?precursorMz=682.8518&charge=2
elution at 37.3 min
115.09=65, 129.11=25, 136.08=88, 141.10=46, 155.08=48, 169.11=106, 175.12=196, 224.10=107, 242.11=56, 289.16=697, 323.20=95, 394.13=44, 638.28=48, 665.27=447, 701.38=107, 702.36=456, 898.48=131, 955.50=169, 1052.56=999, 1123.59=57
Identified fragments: internal-PG 155.08; y1 175.12; b3-H2O 224.10; b3 242.11; y6 702.36; y8 898.48; y9 955.50; y10 1052.56; y11 1123.59
Peptide call: GSPAPGPVPEGMIR
P(correct): 90%
Molecular formula: C59H97N17O18S | Matched intensity: 56% | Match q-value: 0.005 | Neutral mass: 1363.689 Da | Order not fixed by the main ion series: G1-P3, P7-V8, P9-I13

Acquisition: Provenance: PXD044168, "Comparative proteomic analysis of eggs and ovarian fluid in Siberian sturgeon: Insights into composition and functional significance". The sample originates from Acipenser baerii. Cleavage enzyme: trypsin. What were the spectra measured on? Orbitrap Exploris 480.